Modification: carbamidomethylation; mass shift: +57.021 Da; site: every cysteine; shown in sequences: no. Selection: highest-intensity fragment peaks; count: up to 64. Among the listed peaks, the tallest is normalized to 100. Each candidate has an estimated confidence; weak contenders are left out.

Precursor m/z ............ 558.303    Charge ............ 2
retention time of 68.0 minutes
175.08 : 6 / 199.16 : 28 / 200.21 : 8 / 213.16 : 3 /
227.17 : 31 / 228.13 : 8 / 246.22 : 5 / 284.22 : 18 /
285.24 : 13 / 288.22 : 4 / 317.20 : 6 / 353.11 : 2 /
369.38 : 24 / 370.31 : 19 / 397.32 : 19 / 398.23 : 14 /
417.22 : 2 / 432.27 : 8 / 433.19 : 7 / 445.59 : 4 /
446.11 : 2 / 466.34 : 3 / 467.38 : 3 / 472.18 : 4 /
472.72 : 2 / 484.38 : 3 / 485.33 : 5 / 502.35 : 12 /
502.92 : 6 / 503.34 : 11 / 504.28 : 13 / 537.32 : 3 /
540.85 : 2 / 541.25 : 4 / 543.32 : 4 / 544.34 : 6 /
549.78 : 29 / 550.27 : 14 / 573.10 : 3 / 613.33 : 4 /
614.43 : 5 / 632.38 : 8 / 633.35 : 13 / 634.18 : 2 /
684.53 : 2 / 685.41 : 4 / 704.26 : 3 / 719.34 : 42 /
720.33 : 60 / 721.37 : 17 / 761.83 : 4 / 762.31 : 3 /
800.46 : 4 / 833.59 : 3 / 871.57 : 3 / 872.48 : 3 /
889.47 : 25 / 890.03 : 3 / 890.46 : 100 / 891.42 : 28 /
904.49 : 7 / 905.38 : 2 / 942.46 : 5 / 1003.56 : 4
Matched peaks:
175.08  y(1)
199.16  a(2)
227.17  b(2)
246.22  y(2)
284.22  b(3)
317.20  y(3)
369.38  a(4)
397.32  b(4)
432.27  y(4)
466.34  b(5)-H2O
484.38  b(5)
485.33  y(5)-H2O
613.33  b(6)
632.38  y(6)
684.53  b(7)
719.34  y(7)
872.48  y(9)-NH3
889.47  y(9)
Proposed peptides:
* ILGLSEADAAR | firm, 99%
PTMs: none | Molecular formula: C47H82N14O17 | Intensity explained: 34% | Bond coverage: 9 of 10 | From protein: Rubredoxin-like domain-containing protein (AB1Y20_018277, A0AB34JP58) | Residues: 278-288 | Organism: Prymnesium parvum | Precursor neutral mass: 1114.591 Da | Order not fixed by the main ion series: none

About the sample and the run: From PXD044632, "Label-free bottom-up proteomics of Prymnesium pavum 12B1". The material is from Prymnesium parvum. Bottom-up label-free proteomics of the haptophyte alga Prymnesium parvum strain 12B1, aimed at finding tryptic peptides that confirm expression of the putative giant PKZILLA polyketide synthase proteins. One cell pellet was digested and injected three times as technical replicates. Sample details: strain: 12B1; material: lyophilized cell pellet; extract: tryptic peptides (urea/SDS lysate). The peptides come from proteins digested with trypsin. These are CID spectra acquired on Orbitrap Fusion. The fragment scans are low resolution (about ±0.5 m/z).